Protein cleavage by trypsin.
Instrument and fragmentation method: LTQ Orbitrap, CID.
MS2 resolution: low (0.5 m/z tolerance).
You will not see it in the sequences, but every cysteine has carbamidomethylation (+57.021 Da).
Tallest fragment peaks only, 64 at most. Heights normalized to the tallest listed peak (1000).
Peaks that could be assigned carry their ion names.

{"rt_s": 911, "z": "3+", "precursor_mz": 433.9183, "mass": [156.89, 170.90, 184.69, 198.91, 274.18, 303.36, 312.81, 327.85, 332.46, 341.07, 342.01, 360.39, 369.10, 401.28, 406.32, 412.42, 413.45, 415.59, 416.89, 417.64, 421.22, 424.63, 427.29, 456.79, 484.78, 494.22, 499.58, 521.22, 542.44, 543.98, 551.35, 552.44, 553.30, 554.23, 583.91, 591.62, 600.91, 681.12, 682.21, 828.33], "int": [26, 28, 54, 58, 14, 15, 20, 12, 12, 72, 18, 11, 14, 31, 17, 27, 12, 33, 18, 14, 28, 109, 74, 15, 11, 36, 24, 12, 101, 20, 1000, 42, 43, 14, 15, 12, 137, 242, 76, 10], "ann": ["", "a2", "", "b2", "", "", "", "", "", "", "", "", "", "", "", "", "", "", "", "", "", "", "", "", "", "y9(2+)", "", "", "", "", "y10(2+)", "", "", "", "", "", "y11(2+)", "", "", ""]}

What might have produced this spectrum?
* VVNTQGLKGEVR, probability 99%

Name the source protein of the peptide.
Ribosome maturation factor RimM (rimM, A0A2T5IAE2), residues 10 to 21.

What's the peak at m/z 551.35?
The peak at m/z 551.35 is the ion y10(2+), which here means the last 10 residues (NTQGLKGEVR), charge 2+.